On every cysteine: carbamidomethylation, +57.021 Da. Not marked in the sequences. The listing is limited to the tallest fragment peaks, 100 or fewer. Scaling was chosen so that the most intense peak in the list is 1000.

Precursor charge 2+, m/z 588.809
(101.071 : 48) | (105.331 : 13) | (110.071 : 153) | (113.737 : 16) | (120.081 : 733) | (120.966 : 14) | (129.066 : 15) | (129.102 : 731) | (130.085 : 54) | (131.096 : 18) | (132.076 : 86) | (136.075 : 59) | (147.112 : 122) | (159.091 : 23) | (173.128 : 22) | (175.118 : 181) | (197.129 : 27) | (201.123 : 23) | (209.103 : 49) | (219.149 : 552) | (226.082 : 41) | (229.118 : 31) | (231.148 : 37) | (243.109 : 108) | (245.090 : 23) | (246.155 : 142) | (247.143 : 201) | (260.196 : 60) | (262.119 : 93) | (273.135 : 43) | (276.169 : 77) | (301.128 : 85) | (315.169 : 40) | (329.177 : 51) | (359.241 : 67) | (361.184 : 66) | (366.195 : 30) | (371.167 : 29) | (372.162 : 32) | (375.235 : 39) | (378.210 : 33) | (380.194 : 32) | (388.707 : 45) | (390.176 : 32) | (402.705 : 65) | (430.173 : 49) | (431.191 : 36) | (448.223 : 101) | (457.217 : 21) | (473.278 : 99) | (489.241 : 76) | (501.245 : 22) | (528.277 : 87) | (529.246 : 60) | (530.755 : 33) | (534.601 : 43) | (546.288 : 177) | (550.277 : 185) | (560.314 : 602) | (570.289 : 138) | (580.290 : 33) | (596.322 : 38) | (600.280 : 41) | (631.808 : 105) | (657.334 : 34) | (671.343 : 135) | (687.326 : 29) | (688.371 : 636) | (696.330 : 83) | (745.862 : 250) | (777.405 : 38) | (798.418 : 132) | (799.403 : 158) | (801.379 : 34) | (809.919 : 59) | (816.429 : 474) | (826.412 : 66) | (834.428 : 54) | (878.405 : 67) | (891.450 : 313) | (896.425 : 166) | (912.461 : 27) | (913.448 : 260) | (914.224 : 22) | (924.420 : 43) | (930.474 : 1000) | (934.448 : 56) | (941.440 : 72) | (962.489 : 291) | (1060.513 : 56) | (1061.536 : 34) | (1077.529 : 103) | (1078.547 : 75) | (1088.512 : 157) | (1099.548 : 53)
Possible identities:
1. VFNQQSNLAR, confident
Modified residues: none
Formula: C50H81N17O16
Intensity explained: 54%
Bonds covered: 9 of 9
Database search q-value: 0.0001
Annotated peaks: Q immonium = 101.071, F immonium = 120.081, y_1 = 175.118, a_2 = 219.149, int NQ = 243.109, y_2 = 246.155, b_2 = 247.143, int FN = 262.119, y_3 = 359.241, b_3 = 361.184, int NQQ = 371.167, int FNQ = 390.176, y_4 = 473.278, b_4 = 489.241, y_9-NH3++ = 530.755, y_5 = 560.314, prec-NH3++ = 580.290, b_5-NH3 = 600.280, y_6-NH3 = 671.343, y_6 = 688.371, y_7-H2O = 798.418, y_7-NH3 = 799.403, y_7 = 816.429, y_8-H2O = 912.461, b_8-H2O = 913.448, y_8 = 930.474, y_9-NH3 = 1060.513, y_9 = 1077.529

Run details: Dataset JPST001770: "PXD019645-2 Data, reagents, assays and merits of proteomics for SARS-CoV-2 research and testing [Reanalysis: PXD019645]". The proteins underwent trypsin digestion. Which instrument? Orbitrap Fusion Lumos.